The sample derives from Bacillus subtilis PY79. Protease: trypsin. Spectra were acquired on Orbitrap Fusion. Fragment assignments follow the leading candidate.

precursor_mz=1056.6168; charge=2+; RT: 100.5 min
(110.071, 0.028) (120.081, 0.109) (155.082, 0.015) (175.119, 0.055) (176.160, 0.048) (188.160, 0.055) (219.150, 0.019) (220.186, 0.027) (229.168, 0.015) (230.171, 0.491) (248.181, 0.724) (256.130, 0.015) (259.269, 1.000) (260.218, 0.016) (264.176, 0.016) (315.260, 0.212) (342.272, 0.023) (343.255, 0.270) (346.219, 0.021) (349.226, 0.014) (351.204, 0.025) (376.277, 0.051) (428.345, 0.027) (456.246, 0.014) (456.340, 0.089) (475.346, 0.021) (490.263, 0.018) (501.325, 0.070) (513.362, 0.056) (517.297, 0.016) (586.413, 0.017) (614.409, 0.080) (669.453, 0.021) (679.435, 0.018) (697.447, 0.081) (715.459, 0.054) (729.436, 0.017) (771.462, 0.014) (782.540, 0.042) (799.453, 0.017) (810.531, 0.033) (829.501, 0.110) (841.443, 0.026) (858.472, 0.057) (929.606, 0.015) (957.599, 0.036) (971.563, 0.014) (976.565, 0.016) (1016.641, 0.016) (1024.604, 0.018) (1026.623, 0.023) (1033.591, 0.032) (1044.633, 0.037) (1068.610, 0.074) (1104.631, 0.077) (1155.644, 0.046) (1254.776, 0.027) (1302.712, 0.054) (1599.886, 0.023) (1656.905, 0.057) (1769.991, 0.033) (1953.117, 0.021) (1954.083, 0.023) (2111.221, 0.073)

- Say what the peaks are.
  120.081 [imm. F], 175.119 [y1], 230.171 [intact tag], 256.130 [internal-PGT], 315.260 [a1], 343.255 [b1], 428.345 [a2], 456.246 [internal-PGTIS], 456.340 [b2], 490.263 [y4], 513.362 [b3], 669.453 [a5], 679.435 [b5-H2O], 697.447 [b5], 782.540 [a6], 810.531 [b6], 841.443 [y8-NH3], 858.472 [y8], 929.606 [a7], 957.599 [b7], 971.563 [y9], 1016.641 [a8], 1026.623 [b8-H2O], 1044.633 [b8], 1068.610 [y10], 1155.644 [y11], 1254.776 [b10], 1302.712 [y12], 1599.886 [y15], 1656.905 [y16], 1769.991 [y17]

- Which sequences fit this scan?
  {"(+229.16)-ILGPSIFSPLPGTISVER": 0.99}